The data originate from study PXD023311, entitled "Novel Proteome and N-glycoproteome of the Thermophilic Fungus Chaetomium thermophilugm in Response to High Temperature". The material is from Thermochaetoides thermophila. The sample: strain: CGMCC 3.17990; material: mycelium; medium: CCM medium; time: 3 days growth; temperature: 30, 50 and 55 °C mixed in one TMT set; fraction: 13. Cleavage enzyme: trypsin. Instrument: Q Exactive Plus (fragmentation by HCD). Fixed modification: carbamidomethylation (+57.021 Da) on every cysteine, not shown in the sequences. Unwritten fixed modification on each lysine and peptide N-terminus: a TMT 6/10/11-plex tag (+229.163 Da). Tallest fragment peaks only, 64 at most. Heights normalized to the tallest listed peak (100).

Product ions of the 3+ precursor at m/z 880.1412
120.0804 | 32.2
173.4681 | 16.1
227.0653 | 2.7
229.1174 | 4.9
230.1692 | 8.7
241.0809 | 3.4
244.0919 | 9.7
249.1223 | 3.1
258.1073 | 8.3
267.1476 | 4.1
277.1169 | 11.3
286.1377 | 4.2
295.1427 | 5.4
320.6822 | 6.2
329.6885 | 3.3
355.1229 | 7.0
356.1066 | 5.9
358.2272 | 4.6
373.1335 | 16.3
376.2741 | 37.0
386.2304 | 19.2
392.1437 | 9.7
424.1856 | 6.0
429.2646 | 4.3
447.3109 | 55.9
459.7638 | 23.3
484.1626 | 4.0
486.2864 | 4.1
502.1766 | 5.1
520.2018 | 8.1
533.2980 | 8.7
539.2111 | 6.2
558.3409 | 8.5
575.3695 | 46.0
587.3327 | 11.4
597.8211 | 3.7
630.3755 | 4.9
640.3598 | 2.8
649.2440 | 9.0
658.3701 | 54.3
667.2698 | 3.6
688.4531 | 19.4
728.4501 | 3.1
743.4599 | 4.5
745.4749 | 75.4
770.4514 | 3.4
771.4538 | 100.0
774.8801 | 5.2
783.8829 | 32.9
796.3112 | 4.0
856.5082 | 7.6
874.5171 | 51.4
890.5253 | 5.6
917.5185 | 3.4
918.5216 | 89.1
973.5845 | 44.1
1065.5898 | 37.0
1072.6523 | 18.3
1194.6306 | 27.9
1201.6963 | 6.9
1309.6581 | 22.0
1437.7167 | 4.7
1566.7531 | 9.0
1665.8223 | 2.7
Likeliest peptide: GAAGTALFFEDQEVVEGLQAK
Certainty: 99%
Other contenders: nothing close
Modifications: only the fixed ones; Elemental formula: C113[13C]8H190N26[15N]2O37; Monoisotopic mass: 2637.4056 Da; Precursor error: -1.4 ppm; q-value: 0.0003; Taxon: Chaetomium thermophilum; Measured neutral mass: 2637.402 Da
Peak annotations:
120.0804 immonium F
229.1174 EV internal
230.1692 cleaved tag
244.0919 DQ internal
249.1223 FE-CO internal
258.1073 QE internal
267.1476 FF-CO internal
277.1169 FE internal
286.1377 VEG internal
295.1427 FF internal
355.1229 EDQ-H2O internal
358.2272 b_2
373.1335 EDQ internal
376.2741 y_1
392.1437 FED internal
424.1856 FFE internal
429.2646 b_3
447.3109 y_2
486.2864 b_4
502.1766 EDQE internal
520.2018 FEDQ internal
539.2111 FFED internal
558.3409 y_3-NH3
575.3695 y_3
587.3327 b_5
630.3755 a_6
640.3598 b_6-H2O
658.3701 b_6
688.4531 y_4
728.4501 y_5-NH3
743.4599 a_7
745.4749 y_5
771.4538 b_7
856.5082 y_6-H2O
874.5171 y_6
890.5253 a_8
918.5216 b_8
973.5845 y_7
1065.5898 b_9
1072.6523 y_8
1194.6306 b_10
1201.6963 y_9
1309.6581 b_11
1437.7167 b_12
1566.7531 b_13
1665.8223 b_14